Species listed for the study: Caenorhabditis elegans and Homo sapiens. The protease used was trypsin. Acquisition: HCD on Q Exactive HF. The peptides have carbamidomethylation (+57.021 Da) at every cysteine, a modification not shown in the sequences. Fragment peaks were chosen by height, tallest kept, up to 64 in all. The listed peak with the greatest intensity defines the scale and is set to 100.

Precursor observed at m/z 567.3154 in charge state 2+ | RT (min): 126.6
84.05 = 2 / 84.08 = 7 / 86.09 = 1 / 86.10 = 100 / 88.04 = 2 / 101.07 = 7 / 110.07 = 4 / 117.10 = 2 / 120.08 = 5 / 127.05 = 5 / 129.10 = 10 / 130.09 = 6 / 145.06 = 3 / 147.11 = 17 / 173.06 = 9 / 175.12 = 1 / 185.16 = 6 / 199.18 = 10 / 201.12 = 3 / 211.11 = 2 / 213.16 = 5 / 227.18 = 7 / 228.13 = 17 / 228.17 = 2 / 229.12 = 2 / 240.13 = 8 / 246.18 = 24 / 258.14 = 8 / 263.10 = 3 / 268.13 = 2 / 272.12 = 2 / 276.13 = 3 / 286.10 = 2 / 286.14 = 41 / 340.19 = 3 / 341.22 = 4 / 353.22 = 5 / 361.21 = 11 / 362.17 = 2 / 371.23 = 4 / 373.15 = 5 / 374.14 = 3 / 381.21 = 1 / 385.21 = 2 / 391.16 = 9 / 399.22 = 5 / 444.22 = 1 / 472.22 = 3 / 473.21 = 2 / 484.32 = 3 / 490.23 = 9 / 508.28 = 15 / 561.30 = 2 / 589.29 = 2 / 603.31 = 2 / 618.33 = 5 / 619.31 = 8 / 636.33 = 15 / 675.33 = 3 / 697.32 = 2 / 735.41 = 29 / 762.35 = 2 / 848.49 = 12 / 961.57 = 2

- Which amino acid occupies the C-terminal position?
  The residue is lysine (K).

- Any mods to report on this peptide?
  No, there is none to report.

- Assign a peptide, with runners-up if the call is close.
  GDLLVQFDVK
Probability correct: 99%

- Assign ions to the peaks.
  84.05: imm. Q-NH3
84.08: imm. K-NH3
86.10: imm. L/I
88.04: imm. D
101.07: imm. Q
120.08: imm. F
129.10: y1-H2O+
130.09: y1-NH3+
145.06: a2+
147.11: y1+
173.06: b2+
185.16: int LV-CO
199.18: int LL-CO
201.12: int DL-CO
213.16: int LV
227.18: int LL
228.13: int VQ
228.17: y2-H2O+
229.12: int DL
246.18: y2+
258.14: a3+
263.10: int FD
268.13: b3-H2O+
276.13: int QF
286.14: b3+
341.22: int LVQ
361.21: y3+
362.17: int FDV
371.23: a4+
381.21: b4-H2O+
391.16: int QFD
399.22: b4+
490.23: int VQFD
508.28: y4+
618.33: y5-H2O+
619.31: y5-NH3+
636.33: y5+
735.41: y6+
848.49: y7+
961.57: y8+

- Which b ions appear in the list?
  b2, b3 and b4.

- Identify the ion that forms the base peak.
  m/z 86.10 is imm. L/I: the immonium ion of leucine or isoleucine.